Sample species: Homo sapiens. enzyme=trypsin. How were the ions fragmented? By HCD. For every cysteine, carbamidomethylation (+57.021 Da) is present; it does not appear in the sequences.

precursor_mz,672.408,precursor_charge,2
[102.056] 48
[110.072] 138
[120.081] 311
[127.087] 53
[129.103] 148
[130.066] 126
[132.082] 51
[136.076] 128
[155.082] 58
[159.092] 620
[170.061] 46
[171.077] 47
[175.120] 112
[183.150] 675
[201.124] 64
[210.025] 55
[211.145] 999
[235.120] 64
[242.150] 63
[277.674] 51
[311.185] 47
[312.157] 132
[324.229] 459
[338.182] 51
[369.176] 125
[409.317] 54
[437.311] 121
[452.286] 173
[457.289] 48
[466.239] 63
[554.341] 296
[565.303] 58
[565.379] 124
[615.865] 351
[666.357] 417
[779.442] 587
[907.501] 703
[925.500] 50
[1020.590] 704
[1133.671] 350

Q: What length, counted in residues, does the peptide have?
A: It has 11 residues.

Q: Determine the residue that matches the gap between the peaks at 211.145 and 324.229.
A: Gap of 113.084 observed, consistent with residue mass 113.084 for leucine or isoleucine (L/I).

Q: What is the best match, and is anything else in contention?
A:
* LPILQLTVQYR, 0.99

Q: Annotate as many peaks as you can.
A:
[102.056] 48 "unknown"
[110.072] 138 "unknown"
[120.081] 311 "unknown"
[127.087] 53 "unknown"
[129.103] 148 "unknown"
[130.066] 126 "unknown"
[132.082] 51 "unknown"
[136.076] 128 "Imm-Y"
[155.082] 58 "unknown"
[159.092] 620 "unknown"
[170.061] 46 "unknown"
[171.077] 47 "unknown"
[175.120] 112 "y1+"
[183.150] 675 "a2+"
[201.124] 64 "TV internal"
[210.025] 55 "unknown"
[211.145] 999 "b2+"
[235.120] 64 "unknown"
[242.150] 63 "LQ internal"
[277.674] 51 "unknown"
[311.185] 47 "unknown"
[312.157] 132 "unknown"
[324.229] 459 "b3+"
[338.182] 51 "y2+"
[369.176] 125 "unknown"
[409.317] 54 "a4+"
[437.311] 121 "b4+"
[452.286] 173 "PILQ internal"
[457.289] 48 "unknown"
[466.239] 63 "y3+"
[554.341] 296 "unknown"
[565.303] 58 "y4+"
[565.379] 124 "b5+"
[615.865] 351 "y10++"
[666.357] 417 "y5+"
[779.442] 587 "y6+"
[907.501] 703 "y7+"
[925.500] 50 "unknown"
[1020.590] 704 "y8+"
[1133.671] 350 "y9+"